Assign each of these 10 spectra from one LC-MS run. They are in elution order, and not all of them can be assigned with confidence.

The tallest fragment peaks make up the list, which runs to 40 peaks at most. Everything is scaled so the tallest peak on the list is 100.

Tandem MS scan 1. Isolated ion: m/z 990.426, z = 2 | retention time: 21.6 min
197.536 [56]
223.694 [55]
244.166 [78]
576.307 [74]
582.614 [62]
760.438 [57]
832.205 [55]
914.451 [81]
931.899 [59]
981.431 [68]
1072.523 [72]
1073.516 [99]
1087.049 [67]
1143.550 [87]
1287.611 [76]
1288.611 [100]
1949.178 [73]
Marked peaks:
576.31	y6
914.45	y9 +HSN
1072.52	y11 +GT
1143.55	y12 +A
1287.61	y14 +GS
981.43	parent-H2O 2+
1288.61	y14 M+1
Candidate sequences:
1) SDASC(cam)TAGSAGTHSNGVSTGR (highly likely, 90%)
Modified residues: carbamidomethylation on C5; Theoretical neutral mass: 1978.8399 Da; Backbone bonds with an ion: 5 of 20; Taxon: Homo sapiens

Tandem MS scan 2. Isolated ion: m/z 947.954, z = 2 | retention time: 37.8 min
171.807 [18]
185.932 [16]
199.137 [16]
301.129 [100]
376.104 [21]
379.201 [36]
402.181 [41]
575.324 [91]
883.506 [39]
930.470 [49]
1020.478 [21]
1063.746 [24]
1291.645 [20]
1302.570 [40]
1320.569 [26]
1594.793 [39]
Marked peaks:
379.20	y3 +MTK
575.32	y5 +PV
1291.65	y12
1594.79	y15 +TAM
301.13	b2 +YH
402.18	b3 +T
1320.57	b12
1302.57	b12-H2O
Candidate sequences:
1) YHTAMSDGSEKIPVMTK (highly likely, 90%)
Modified residues: none; Theoretical neutral mass: 1893.8965 Da; Backbone bonds with an ion: 5 of 16; Taxon: Homo sapiens

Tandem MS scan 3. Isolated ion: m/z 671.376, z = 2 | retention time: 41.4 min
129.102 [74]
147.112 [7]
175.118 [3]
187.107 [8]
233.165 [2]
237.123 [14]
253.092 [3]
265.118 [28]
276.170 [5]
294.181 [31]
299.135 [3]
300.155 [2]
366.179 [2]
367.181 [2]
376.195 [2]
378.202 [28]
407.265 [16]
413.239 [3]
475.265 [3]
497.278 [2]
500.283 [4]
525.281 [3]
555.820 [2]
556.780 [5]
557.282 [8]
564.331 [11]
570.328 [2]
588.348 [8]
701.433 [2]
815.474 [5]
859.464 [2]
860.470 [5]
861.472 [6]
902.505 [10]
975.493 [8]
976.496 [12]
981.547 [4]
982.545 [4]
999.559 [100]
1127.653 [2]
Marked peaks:
175.12	y1 +R
376.20	y3 +NS
475.27	y4 +V
588.35	y5 +L
701.43	y6 +I
815.47	y7 +N
902.51	y8 +S
999.56	y9 +P
500.28	y9 2+
1127.65	y10 +K
564.33	y10 2+
981.55	y9-H2O
555.82	y10-NH3 2+
187.11	a2
299.14	int. PSN
982.55	y9-H2O M+1
Candidate sequences:
1) DVKPSNILVNSR (almost certain, 99%)
Modified residues: none; Theoretical neutral mass: 1340.7412 Da; Backbone bonds with an ion: 9 of 11

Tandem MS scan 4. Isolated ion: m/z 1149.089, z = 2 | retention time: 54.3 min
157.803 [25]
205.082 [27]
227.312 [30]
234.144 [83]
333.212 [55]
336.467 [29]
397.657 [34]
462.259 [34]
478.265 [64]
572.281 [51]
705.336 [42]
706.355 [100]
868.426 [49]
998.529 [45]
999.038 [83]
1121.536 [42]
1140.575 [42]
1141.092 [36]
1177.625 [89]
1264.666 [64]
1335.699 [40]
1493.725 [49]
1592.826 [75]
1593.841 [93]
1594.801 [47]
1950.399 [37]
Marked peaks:
234.14	y2 +SK
333.21	y3 +V
462.26	y4 +E
705.34	y6 +NE
998.53	y19 2+
572.28	b5
868.43	b8 +PQA
1177.63	b11 +PLV
1264.67	b12 +S
1335.70	b13 +A
1592.83	b16 +SAV
1140.58	parent-NH3 2+
999.04	y19 2+ M+1
1593.84	b16 M+1
Candidate sequences:
1) SVDNRPQAPLVSASAVNEEVSK (highly likely, 90%)
Modified residues: none; Theoretical neutral mass: 2296.1659 Da; Backbone bonds with an ion: 10 of 21; Taxon: Homo sapiens

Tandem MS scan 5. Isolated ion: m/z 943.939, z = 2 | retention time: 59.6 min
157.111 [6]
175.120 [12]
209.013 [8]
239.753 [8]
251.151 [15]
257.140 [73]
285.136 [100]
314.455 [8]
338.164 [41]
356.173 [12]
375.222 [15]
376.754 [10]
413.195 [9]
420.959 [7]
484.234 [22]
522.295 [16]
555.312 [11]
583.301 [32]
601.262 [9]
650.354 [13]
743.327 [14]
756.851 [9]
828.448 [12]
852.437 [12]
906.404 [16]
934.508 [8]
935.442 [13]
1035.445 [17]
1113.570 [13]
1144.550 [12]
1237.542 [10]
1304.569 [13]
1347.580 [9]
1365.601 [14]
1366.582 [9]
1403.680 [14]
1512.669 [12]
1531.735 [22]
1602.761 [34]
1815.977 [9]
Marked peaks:
375.22	y3 +VEK
522.30	y4 +F
650.35	y5 +Q
852.44	y7 +TT
1144.55	y9 +YE
1304.57	y10 +C(cam)
1531.74	y13 +GAV
1602.76	y14 +A
285.14	b2 +HF
356.17	b3 +A
413.20	b4 +G
484.23	b5 +A
583.30	b6 +V
743.33	b7 +C(cam)
906.40	b8 +Y
1035.45	b9 +E
1237.54	b11 +TT
1365.60	b12 +Q
1512.67	b13 +F
338.16	b3-H2O
1347.58	b12-H2O
257.14	a2
935.44	parent-NH3 2+
Candidate sequences:
1) HFAGAVC(cam)YETTQFVEK (almost certain, 99%)
Modified residues: carbamidomethylation on C7; Theoretical neutral mass: 1885.8669 Da; Backbone bonds with an ion: 11 of 15; Taxon: Homo sapiens

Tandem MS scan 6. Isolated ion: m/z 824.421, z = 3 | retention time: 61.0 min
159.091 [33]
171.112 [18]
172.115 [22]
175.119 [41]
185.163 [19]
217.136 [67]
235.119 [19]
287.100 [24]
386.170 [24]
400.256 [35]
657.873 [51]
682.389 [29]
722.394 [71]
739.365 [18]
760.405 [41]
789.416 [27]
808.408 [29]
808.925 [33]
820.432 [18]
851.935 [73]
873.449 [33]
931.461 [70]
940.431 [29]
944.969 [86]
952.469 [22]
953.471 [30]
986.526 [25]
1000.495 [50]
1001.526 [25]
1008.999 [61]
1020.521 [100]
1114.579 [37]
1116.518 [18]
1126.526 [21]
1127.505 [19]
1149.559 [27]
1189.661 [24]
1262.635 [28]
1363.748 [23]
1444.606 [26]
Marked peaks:
175.12	y1 +R
820.43	y8
657.87	y12 2+
722.39	y13 2+ +E
808.41	y15 2+ +GD
851.94	y16 2+ +S
944.97	y17 2+ +W
1009.00	y18 2+ +Q
171.11	b2 +GL
1000.50	y18-NH3 2+
159.09	imm(W)
Candidate sequences:
1) GLANVQWSGDEPLQRPVTPGGHR (highly likely, 90%)
Modified residues: none; Theoretical neutral mass: 2470.2466 Da; Backbone bonds with an ion: 9 of 22; Taxon: Homo sapiens

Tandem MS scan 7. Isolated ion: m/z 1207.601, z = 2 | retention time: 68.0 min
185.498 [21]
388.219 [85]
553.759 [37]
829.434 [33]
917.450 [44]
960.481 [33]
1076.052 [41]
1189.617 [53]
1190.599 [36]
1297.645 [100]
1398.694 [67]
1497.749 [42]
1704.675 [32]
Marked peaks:
388.22	y4
1297.65	y15
1398.69	y16 +T
1497.75	y17 +V
917.45	b8
Candidate sequences:
1) YTPAYAHLVTPAEEGAGGAGLGPSK (about even, 60%)

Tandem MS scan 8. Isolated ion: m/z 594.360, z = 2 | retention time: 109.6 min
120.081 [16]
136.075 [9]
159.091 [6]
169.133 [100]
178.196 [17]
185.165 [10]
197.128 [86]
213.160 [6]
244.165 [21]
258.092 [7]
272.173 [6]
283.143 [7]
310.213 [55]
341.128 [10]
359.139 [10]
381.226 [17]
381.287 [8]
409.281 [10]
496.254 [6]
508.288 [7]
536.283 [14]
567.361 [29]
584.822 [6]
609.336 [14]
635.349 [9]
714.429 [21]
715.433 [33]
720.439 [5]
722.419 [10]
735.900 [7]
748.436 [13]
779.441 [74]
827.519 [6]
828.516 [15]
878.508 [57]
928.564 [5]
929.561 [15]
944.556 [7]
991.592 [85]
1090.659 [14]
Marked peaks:
244.17	y2 +PK
991.59	y9
197.13	b2 +VP
944.56	b9
169.13	a2
Candidate sequences:
1) VPEKKAPPPPK (about even, 60%)

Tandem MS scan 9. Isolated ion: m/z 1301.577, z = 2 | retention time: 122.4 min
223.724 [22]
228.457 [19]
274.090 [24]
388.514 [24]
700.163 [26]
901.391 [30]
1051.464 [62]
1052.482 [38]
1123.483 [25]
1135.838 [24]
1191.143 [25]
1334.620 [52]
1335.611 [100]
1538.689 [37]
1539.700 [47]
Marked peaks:
1051.46	y8
1334.62	y10 +PW
1538.69	y12 +GF
901.39	b9
1539.70	y12 M+1
Candidate sequences:
1) AGC(cam)APLMEAYGFPWPEMLHC(cam)HK (about even, 60%)

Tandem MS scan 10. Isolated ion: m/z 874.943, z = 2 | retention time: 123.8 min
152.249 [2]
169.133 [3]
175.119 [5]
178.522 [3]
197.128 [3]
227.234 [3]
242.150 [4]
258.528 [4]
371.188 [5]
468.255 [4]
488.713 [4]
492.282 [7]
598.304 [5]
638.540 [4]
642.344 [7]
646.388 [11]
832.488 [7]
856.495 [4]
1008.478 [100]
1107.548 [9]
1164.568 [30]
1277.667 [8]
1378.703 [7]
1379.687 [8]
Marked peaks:
175.12	y1 +R
1008.48	y9
1107.55	y10 +V
1164.57	y11 +G
1277.67	y12 +L
1378.70	y13 +T
242.15	b3 +AAV
371.19	b4 +E
642.34	b7 +TLG
169.13	int. VP-CO
197.13	int. VP
Candidate sequences:
1) AAVETLGVPC(cam)FLGGMAR (highly likely, 90%)
Modified residues: carbamidomethylation on C10; Theoretical neutral mass: 1747.8749 Da; Backbone bonds with an ion: 7 of 16; Taxon: Homo sapiens

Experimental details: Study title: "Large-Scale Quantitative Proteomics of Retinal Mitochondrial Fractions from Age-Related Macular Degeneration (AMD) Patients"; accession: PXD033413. The material is from Homo sapiens. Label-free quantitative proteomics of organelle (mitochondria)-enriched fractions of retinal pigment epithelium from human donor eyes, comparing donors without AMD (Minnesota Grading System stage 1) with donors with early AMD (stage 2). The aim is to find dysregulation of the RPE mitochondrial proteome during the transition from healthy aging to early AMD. Experimental condition: material: retinal pigment epithelium, organelle-enriched fraction; clinical group: no AMD (Minnesota Grading System stage 1). Digestion was done with trypsin. The measurements were made on Orbitrap Fusion Lumos.